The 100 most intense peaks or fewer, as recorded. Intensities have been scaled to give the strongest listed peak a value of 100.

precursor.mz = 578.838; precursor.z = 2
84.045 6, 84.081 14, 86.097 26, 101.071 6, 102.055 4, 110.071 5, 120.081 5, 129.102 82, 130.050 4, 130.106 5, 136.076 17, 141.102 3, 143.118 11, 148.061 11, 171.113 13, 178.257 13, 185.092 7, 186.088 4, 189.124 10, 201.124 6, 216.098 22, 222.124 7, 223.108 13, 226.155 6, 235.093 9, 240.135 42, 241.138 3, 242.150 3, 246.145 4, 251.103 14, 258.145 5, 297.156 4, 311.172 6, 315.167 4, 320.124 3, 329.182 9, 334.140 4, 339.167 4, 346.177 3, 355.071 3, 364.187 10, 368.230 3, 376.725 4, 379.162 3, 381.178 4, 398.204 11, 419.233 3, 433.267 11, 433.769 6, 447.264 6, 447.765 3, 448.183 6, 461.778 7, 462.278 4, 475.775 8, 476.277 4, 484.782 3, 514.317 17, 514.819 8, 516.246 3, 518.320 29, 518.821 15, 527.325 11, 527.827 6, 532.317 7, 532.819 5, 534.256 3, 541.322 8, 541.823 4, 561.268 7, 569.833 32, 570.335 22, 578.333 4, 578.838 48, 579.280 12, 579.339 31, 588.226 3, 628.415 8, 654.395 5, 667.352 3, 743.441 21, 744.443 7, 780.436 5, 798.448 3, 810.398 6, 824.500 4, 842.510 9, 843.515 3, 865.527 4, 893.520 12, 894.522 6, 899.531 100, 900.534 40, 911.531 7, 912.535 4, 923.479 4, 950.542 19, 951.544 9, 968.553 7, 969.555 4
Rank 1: EKGVDRLLGLG
Match probability: 99%
Alternatives: -
Backbone bonds with an ion: 9 of 10; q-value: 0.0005; Protein match: Multiple myeloma tumor-associated protein 2 (MMTAG2, Q9BU76); Location: 112-122; Species: Homo sapiens
Peak annotations: 84.045 -> imm(E-H2O) | 84.081 -> imm(K-NH3) | 86.097 -> imm(L/I) | 102.055 -> a1 | 171.113 -> y2-H2O | 189.124 -> y2 | 240.135 -> b2-H2O | 241.138 -> b2-H2O iso1 | 246.145 -> y3 | 258.145 -> b2 | 297.156 -> b3-H2O | 315.167 -> b3 | 447.264 -> b8-H2O^2+ | 447.765 -> b8-H2O^2+ iso1 | 475.775 -> b9-H2O^2+ | 476.277 -> b9-H2O^2+ iso1 | 484.782 -> b9^2+ | 514.317 -> y10^2+ | 514.819 -> y10^2+ iso1 | 532.317 -> b10-H2O^2+ | 532.819 -> b10-H2O^2+ iso1 | 541.322 -> b10^2+ | 541.823 -> b10^2+ iso1 | 569.833 -> parent-H2O^2+ | 570.335 -> parent-H2O^2+ iso1 | 578.838 -> parent^2+ | 579.339 -> parent^2+ iso1 | 628.415 -> y6 | 667.352 -> b6-H2O | 743.441 -> y7 | 744.443 -> y7 iso1 | 780.436 -> b7-H2O | 798.448 -> b7 | 824.500 -> y8-H2O | 842.510 -> y8 | 843.515 -> y8 iso1 | 893.520 -> b8-H2O | 894.522 -> b8-H2O iso1 | 899.531 -> y9 | 900.534 -> y9 iso1 | 911.531 -> b8 | 912.535 -> b8 iso1 | 950.542 -> b9-H2O | 951.544 -> b9-H2O iso1 | 968.553 -> b9 | 969.555 -> b9 iso1

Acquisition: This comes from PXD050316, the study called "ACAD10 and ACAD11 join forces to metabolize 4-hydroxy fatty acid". organism=Homo sapiens. The study examines how ACAD10 and ACAD11 metabolize 4-hydroxy fatty acids and how ACAD10 is internally cleaved during maturation. This dataset contains proteomic analysis of HA-tagged ACAD10 pulled down from HepG2 cells, used to map the internal cleavage site of ACAD10 by searching with trypsin or GluC (semi-specific) digestion settings. Sample details: material: cell lysate affinity pull-down; extract: anti-HA pull-down. Proteins were subjected to digestion with Glu-C. Tandem mass spectra were obtained on Orbitrap Fusion Lumos by means of HCD fragmentation.